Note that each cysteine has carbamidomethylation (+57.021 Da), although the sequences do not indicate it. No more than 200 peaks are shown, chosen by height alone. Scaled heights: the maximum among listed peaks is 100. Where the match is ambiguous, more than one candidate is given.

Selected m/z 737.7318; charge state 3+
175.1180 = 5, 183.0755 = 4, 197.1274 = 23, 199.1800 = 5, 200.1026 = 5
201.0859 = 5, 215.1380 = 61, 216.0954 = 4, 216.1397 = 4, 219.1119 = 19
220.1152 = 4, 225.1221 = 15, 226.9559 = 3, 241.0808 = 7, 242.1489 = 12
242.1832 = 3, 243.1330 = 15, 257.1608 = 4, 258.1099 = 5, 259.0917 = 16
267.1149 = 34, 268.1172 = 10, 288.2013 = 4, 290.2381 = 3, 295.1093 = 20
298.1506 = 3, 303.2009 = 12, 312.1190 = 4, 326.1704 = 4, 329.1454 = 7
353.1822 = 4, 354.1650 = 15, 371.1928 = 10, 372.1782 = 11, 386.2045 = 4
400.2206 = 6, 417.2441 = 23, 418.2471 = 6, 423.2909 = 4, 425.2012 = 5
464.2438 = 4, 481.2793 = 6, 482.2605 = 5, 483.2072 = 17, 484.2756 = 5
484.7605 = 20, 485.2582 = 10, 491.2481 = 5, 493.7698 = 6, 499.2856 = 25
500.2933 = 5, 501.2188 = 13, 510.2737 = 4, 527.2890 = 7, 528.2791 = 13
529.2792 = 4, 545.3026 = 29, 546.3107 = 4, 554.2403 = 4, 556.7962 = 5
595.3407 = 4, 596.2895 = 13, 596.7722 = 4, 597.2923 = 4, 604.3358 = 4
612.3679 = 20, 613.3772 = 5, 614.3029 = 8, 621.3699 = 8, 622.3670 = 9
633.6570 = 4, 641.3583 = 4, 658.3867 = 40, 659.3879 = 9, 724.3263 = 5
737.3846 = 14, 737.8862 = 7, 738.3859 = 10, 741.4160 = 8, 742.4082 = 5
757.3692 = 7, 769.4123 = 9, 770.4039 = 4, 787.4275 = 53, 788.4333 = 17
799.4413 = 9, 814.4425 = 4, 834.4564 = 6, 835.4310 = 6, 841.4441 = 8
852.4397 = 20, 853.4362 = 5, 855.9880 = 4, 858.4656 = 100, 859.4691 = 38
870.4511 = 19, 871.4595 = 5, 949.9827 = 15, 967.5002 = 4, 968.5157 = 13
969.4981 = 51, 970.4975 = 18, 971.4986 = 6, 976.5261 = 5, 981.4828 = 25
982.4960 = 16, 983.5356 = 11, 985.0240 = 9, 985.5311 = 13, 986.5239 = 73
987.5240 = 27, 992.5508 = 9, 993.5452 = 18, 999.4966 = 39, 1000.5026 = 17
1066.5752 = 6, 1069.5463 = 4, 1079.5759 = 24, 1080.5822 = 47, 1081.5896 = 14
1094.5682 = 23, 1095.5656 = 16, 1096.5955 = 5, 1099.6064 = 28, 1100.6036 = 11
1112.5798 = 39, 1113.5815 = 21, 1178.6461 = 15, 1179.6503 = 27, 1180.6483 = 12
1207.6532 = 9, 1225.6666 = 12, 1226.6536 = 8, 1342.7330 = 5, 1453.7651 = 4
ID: EIEELKQELIQAEIQNGVK
Confidence in the match: very high, 99%
Competing matches: none in contention
Calculated monoisotopic mass: 2210.1794 Da
Precursor error: -2.6 ppm
Protein match: Aminoacyl tRNA synthase complex-interacting multifunctional protein 1 (AIMP1, Q12904)
Taxon: Homo sapiens
Neutral mass: 2210.174 Da
Peak assignments: 183.0755 [internal-AE-H2O], 200.1026 [internal-QA], 201.0859 [internal-AE], 215.1380 [a2], 216.1397 [a2 13C], 225.1221 [b2-H2O], 241.0808 [internal-EE-H2O], 242.1489 [internal-IQ], 242.1832 [internal-LK], 243.1330 [b2], 257.1608 [internal-KQ], 258.1099 [internal-QE], 259.0917 [internal-EE], 303.2009 [y3], 329.1454 [internal-QAE], 353.1822 [internal-QEL-H2O], 354.1650 [b3-H2O], 371.1928 [internal-QEL], 372.1782 [b3], 386.2045 [internal-KQE], 400.2206 [y4-NH3], 417.2441 [y4], 418.2471 [y4 13C], 483.2072 [b4-H2O], 484.2756 [internal-QELI], 484.7605 [y9-H2O++], 485.2582 [internal-IEEL], 491.2481 [b8-H2O++], 493.7698 [y9++], 499.2856 [internal-ELKQ], 500.2933 [internal-ELKQ 13C], 501.2188 [b4], 528.2791 [y5-NH3], 529.2792 [y5-NH3 13C], 545.3026 [y5], 546.3107 [y5 13C], 556.7962 [b9++], 596.2895 [b5-H2O], 597.2923 [b5-H2O 13C], 604.3358 [b10-H2O++], 614.3029 [b5], 641.3583 [y6-NH3], 658.3867 [y6], 659.3879 [y6 13C], 769.4123 [y7-H2O], 770.4039 [y7-NH3], 787.4275 [y7], 788.4333 [y7 13C], 799.4413 [y14++], 841.4441 [y8-NH3], 852.4397 [b7-H2O], 853.4362 [b7-H2O 13C], 855.9880 [y15++], 858.4656 [y8], 859.4691 [y8 13C], 870.4511 [b7], 871.4595 [b7 13C], 968.5157 [y9-H2O], 969.4981 [y9-NH3], 970.4975 [y9-NH3 13C], 971.4986 [a8], 976.5261 [y17-NH3++], 981.4828 [b8-H2O], 985.0240 [y17++], 985.5311 [y17++ 13C], 986.5239 [y9], 987.5240 [y9 13C], 999.4966 [b8], 1000.5026 [b8 13C], 1094.5682 [b9-H2O], 1095.5656 [b9-H2O 13C], 1099.6064 [y10], 1100.6036 [y10 13C], 1112.5798 [b9], 1113.5815 [b9 13C], 1207.6532 [b10-H2O], 1225.6666 [b10]
Probably mixed in: YMVSGTNVYGILR, 2+, precursor 736.88. Ions: 175.1180 [y1], 288.2013 [y2], 295.1093 [b2], 621.3699 [y5], 992.5508 [y9], 1079.5759 [y10], 1178.6461 [y11]

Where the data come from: In terms of species, the sample is from Homo sapiens. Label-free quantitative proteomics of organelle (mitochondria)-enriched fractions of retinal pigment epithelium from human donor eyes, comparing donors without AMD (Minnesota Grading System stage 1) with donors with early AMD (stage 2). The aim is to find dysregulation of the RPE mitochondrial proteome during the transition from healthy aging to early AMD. Recorded for this sample: material: retinal pigment epithelium, organelle-enriched fraction; clinical group: early AMD (Minnesota Grading System stage 2). Proteins were subjected to digestion with trypsin. Instrument = Orbitrap Fusion Lumos.